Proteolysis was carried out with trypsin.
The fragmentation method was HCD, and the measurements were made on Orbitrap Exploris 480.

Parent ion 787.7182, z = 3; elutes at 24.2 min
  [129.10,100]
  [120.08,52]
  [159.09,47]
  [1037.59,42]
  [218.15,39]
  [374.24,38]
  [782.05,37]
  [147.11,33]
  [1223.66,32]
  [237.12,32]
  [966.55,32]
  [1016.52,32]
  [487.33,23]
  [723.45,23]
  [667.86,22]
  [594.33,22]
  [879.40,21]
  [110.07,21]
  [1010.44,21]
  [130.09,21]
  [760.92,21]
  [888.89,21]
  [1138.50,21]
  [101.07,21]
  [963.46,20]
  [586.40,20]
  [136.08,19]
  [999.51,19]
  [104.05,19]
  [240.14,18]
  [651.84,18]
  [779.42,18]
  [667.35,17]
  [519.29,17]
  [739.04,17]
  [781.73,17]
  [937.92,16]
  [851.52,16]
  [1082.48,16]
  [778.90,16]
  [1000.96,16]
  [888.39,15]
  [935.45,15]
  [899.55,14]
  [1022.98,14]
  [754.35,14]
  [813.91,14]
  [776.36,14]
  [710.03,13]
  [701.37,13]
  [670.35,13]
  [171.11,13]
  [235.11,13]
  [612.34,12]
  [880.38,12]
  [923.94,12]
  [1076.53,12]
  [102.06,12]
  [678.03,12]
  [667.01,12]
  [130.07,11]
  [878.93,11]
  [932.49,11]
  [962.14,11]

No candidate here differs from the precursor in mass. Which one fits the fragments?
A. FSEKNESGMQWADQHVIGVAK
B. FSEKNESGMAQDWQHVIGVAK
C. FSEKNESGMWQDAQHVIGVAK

The answer is A.

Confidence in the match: 99%
Fragment ions: 147.11 (y1 +K), 218.15 (y2 +A), 374.24 (y4 +GV), 487.33 (y5 +I), 586.40 (y6 +V), 723.45 (y7 +H), 851.52 (y8 +Q), 966.55 (y9 +D), 1037.59 (y10 +A), 519.29 (y10²⁺), 1223.66 (y11 +W), 612.34 (y11²⁺), 813.91 (y15²⁺), 935.45 (y17²⁺ +NE), 999.51 (y18²⁺ +K), 235.11 (b2 +FS), 879.40 (b8), 1010.44 (b9 +M), 1138.50 (b10 +Q), 888.39 (b15²⁺), 937.92 (b16²⁺ +V), 1022.98 (b18²⁺ +IG), 129.10 (y1-H2O), 130.09 (y1-NH3), 667.35 (y12-H2O²⁺), 667.86 (y12-NH3²⁺), 782.05 (parent-NH3³⁺), 171.11 (internal IG), 101.07 (imm. Q), 102.06 (imm. E), 104.05 (imm. M), 110.07 (imm. H), 120.08 (imm. F), 159.09 (imm. W), 888.89 (b15²⁺ iso1)